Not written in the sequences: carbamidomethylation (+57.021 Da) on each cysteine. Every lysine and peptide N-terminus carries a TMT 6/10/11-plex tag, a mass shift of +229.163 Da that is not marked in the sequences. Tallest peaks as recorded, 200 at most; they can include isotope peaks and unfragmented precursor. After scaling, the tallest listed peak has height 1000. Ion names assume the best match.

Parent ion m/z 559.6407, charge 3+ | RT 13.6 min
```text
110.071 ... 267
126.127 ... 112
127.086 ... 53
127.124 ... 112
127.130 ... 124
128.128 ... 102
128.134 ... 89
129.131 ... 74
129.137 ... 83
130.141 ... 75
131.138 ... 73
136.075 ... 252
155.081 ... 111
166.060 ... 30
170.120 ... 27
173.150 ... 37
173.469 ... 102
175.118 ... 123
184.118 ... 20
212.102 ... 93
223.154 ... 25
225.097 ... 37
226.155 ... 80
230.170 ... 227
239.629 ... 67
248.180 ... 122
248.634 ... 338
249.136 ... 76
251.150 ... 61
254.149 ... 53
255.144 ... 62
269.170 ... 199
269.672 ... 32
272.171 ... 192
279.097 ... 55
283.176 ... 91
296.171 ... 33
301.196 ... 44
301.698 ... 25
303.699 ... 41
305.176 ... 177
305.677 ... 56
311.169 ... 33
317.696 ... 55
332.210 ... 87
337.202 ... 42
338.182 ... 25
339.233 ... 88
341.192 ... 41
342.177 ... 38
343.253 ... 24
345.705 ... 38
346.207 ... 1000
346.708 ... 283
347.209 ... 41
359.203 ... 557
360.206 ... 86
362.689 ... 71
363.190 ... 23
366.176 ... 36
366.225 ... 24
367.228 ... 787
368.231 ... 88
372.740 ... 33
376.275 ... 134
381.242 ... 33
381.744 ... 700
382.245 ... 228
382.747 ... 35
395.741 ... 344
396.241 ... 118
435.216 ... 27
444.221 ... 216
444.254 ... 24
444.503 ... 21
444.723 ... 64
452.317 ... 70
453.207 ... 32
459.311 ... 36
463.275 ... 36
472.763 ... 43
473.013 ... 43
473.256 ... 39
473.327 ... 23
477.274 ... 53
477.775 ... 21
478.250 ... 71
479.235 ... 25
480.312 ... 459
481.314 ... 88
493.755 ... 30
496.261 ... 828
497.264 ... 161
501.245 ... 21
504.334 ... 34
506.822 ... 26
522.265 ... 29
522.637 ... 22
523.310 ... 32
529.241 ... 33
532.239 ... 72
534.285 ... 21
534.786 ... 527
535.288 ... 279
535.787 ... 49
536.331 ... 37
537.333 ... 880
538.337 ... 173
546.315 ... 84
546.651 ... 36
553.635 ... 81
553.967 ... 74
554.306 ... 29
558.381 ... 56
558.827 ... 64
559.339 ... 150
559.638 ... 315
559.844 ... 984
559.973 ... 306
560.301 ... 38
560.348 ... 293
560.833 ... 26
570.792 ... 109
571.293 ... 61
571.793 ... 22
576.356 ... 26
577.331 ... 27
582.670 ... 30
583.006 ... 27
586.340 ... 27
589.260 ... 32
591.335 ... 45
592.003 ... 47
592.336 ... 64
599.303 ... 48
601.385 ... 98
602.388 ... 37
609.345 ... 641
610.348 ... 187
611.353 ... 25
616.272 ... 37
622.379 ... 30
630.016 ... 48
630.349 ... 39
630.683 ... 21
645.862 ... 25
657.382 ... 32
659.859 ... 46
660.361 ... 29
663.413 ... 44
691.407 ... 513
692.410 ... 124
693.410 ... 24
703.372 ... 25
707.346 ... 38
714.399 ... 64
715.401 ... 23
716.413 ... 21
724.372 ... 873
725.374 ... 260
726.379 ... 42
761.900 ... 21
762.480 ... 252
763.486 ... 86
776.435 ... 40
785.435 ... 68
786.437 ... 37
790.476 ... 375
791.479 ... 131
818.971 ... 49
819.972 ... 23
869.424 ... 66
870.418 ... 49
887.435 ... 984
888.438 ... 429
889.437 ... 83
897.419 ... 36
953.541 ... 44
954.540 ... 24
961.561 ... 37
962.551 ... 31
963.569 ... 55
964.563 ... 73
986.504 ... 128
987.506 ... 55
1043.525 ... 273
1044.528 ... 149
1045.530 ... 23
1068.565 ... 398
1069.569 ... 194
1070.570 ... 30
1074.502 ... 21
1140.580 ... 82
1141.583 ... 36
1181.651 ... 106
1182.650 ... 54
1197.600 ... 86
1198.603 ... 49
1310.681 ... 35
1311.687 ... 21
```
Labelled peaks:
110.07: immonium H
126.13: reporter
127.09: internal GP-CO
127.12: reporter
127.13: reporter
128.13: reporter
128.13: reporter
129.13: reporter
129.14: reporter
130.14: reporter
131.14: reporter
136.08: immonium Y
155.08: internal GP
175.12: y1
184.12: b1++
212.10: internal GPG
223.15: internal IH-CO
225.10: internal HS
230.17: tag ion
239.63: y4-H2O++
248.63: y4++
249.14: y4++ isotope
251.15: internal IH
254.15: internal PGV
255.14: y2-NH3
269.17: b3++
269.67: b3++ isotope
272.17: y2
279.10: internal YD
296.17: y5-H2O++
305.18: y5++
305.68: y5++ isotope
311.17: internal GPGV
317.70: b4++
337.20: b5-H2O++
338.18: internal IHS
339.23: a1
341.19: y3-H2O
342.18: y3-NH3
346.21: b5++
346.71: b5++ isotope
347.21: b5++ 2nd isotope
359.20: y3
360.21: y3 isotope
362.69: y6++
363.19: y6++ isotope
366.18: internal DIH
367.23: b1
368.23: b1 isotope
395.74: b6++
396.24: b6++ isotope
435.22: y7-H2O++
444.22: y7++
444.72: y7++ isotope
452.32: a2
453.21: internal DIHS
477.27: b7++
477.78: b7++ isotope
478.25: y4-H2O
479.24: y4-NH3
480.31: b2
481.31: b2 isotope
493.76: y8++
496.26: y4
497.26: y4 isotope
522.27: y9++
529.24: internal YDIH
532.24: internal PGVYD
534.79: b8++
535.29: b8++ isotope
535.79: b8++ 2nd isotope
537.33: b3
538.34: b3 isotope
553.64: p-H2O+++
553.97: p-H2O+++ isotope
554.31: p-H2O+++ 2nd isotope
559.64: p+++
559.97: p+++ isotope
570.79: y10++
571.29: y10++ isotope
571.79: y10++ 2nd isotope
599.30: y11++
609.35: y5
610.35: y5 isotope
611.35: y5 2nd isotope
659.86: b10++
660.36: b10++ isotope
663.41: a5
691.41: b5
692.41: b5 isotope
693.41: b5 2nd isotope
703.37: b11++
707.35: y6-NH3
724.37: y6
725.37: y6 isotope
726.38: y6 2nd isotope
762.48: a6
763.49: a6 isotope
790.48: b6
791.48: b6 isotope
869.42: y7-H2O
887.44: y7
888.44: y7 isotope
889.44: y7 2nd isotope
953.54: b7
954.54: b7 isotope
986.50: y8
987.51: y8 isotope
1043.53: y9
1044.53: y9 isotope
1045.53: y9 2nd isotope
1068.57: b8
1069.57: b8 isotope
1070.57: b8 2nd isotope
1140.58: y10
1141.58: y10 isotope
1181.65: b9
1182.65: b9 isotope
1197.60: y11
1198.60: y11 isotope
1310.68: y12
1311.69: y12 isotope
Likeliest peptide: HIGPGVYDIHSPR
Reliability: secure
Formula: C73[13C]4H118N21[15N]O20
Calculated monoisotopic mass: 1675.8997 Da
Mass error: +0.3 ppm
Bond coverage: 12 of 12
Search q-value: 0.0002
Observed mass: 1675.900 Da

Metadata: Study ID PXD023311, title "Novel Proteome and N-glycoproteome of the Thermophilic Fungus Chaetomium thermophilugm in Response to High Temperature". Sample: Thermochaetoides thermophila. The sample: strain: CGMCC 3.17990; material: mycelium; medium: CCM medium; time: 3 days growth; temperature: 30, 50 and 55 °C mixed in one TMT set; fraction: 9. Protease used: trypsin. Acquisition: HCD on Q Exactive Plus.